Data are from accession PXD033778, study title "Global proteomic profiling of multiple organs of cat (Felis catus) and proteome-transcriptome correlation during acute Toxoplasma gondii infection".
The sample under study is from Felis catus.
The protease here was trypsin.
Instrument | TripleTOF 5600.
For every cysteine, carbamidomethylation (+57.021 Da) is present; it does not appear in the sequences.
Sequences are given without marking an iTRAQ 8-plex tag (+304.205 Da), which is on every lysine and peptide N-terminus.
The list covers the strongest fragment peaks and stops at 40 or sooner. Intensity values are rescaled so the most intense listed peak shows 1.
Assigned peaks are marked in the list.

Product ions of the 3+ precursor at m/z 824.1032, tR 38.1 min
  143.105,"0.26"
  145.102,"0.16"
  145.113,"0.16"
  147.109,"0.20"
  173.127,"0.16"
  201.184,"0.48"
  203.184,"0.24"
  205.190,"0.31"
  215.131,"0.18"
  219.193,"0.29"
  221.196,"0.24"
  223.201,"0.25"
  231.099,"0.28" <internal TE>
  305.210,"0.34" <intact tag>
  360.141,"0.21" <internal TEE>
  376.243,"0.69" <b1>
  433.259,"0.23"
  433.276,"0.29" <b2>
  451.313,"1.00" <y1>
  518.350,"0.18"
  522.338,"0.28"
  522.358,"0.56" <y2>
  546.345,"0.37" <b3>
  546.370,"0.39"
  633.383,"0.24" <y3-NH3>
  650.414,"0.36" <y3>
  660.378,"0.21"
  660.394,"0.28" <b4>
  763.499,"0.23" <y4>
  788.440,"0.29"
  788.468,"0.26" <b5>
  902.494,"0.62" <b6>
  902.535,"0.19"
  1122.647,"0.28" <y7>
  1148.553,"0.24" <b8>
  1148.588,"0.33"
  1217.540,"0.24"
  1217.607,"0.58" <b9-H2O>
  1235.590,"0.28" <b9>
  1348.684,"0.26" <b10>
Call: AGINQNMDSITEELQAK
Confidence: almost certain, 99%
Elemental formula: C90[13C]14H176N28[15N]2O36S; Theoretical neutral mass: 2469.2995 Da; Error: -4.7 ppm; Intensity explained: 58%; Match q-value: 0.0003; Source protein: Microtubule actin crosslinking factor 1 (MACF1, A0ABI8AGN4); Species: Felis catus; Observed mass: 2469.288 Da; Order taken from the database: M7-D8, T11-E13